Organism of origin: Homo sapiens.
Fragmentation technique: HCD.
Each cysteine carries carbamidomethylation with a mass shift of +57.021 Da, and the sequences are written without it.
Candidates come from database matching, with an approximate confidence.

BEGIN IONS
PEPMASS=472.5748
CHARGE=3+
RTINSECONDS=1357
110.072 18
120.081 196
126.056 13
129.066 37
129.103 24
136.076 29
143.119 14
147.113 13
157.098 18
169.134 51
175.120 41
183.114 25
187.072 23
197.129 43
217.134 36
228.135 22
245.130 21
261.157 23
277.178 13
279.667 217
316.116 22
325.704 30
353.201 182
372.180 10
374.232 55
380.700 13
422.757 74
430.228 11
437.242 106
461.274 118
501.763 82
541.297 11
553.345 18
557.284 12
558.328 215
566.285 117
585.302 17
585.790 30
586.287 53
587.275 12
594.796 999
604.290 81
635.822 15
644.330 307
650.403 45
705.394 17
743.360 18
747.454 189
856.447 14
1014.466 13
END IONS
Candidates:
#1 GAVGEEIRPSMNR - near certain, 99%
Molecular formula: C57H98N20O20S
Monoisotopic mass: 1414.6987 Da
Matched intensity: 53%
Protein match: GRB2-related adapter protein 2 (GRAP2, O75791)
Location: 172-184
Protein's organism: Homo sapiens
Order taken from the database: G1-A2, P9-N12
Explained peaks:
  175.120 y1 +R
  604.290 y5
  380.700 y6^2 +R
  437.242 y7^2 +I
  501.763 y8^2 +E
  566.285 y9^2 +E
  594.796 y10^2 +G
  644.330 y11^2 +V
  129.066 b2 +GA
  228.135 b3 +V
  743.360 y6-NH3
  856.447 y7-NH3
  557.284 y9-H2O^2
  585.790 y10-H2O^2
  635.822 y11-NH3^2
  129.103 internal VG-CO
  157.098 internal VG
  187.072 internal GE
  316.116 internal GEE
  372.180 internal EEI